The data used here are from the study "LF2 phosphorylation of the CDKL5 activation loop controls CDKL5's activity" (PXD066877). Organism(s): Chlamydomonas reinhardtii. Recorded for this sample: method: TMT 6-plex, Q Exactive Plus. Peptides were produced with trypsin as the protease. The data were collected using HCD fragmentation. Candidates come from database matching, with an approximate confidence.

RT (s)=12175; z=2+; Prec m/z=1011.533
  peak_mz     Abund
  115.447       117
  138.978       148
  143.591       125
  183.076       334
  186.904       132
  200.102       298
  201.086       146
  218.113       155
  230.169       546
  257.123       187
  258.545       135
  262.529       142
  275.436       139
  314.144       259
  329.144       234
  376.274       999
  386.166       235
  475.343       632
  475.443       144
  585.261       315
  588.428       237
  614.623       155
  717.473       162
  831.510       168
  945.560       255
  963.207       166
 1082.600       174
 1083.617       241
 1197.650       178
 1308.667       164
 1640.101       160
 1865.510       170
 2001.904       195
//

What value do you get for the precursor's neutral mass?
2021.051 Da, from (m/z − 1.00728) × 2.

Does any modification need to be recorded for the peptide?
Yes, this peptide has acetylation on the N-terminus and a TMT 6/10/11-plex tag on K16.

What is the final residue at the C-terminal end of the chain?
K, lysine.

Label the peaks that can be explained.
183.076 b2-H2O+, 200.102 int(AQ), 201.086 b2+, 230.169 cleaved tag, 257.123 int(AQG), 314.144 int(QGQ), 329.144 b3+, 376.274 y1+, 386.166 b4+, 475.343 y2+, 585.261 b6+, 588.428 y3+, 717.473 y4+, 831.510 y5+, 945.560 y6+

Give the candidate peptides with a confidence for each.
#1 (+42.01)-SAQGQALQNHNNELVK(+229.16) (almost certain, 99%)